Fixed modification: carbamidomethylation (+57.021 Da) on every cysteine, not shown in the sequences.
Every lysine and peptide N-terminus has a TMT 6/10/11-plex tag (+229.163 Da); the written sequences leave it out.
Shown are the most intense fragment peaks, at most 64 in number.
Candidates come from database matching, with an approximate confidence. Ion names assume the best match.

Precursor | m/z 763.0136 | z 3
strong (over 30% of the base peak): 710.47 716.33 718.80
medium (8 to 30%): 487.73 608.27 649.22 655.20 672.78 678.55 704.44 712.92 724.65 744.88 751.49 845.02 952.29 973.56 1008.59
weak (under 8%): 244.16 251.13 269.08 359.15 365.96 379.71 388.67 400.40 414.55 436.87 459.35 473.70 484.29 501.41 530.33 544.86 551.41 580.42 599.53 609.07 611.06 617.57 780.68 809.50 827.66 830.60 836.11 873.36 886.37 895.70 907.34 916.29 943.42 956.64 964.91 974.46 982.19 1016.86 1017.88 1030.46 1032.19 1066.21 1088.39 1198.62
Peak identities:
y2-H3PO4 244.16
b1 359.15
b7 2+ or y8-H3PO4 2+ 487.73
y4-H3PO4 501.41
b8 2+ 544.86
y10-H3PO4 2+ 551.41
b9 2+ 580.42
y11-H3PO4 2+ 608.27
y12-H3PO4 2+ 672.78
y12-H2O 2+ 712.92
b12 2+ 716.33
y15-H3PO4 2+ 809.50
b14 2+ 845.02
b15-H2O 2+ 886.37
b15 2+ 895.70
y7-H2O 952.29
b16 2+ or y8-H3PO4 973.56
y9-H3PO4 1030.46
Peptide: EGRGESENAGTNQETRS(+79.97)R (0.65); alternatively EGRGESENAGT(+79.97)NQETRSR (0.25); alternatively EGRGESENAGTNQET(+79.97)RSR (0.10)
From protein: Serine/arginine-rich splicing factor 4 (SRSF4, Q08170); Neutral mass: 2286.019 Da

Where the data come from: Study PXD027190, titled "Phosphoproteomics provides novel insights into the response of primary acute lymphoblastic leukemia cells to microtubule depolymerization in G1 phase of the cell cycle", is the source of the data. Organism: Homo sapiens. Recorded for this sample: strain: ALL-5 primary acute lymphoblastic leukemia cells; material: cells (G1 phase, elutriated); health: acute lymphoblastic leukemia; medium: Iscove's Modified Dulbecco's Medium with supplements; extract: phosphopeptide enriched (TiO2 and Fe-NTA). Digested with trypsin. The instrument was Orbitrap Fusion Lumos. Fragments were measured at unit resolution, so match them within 0.5 m/z.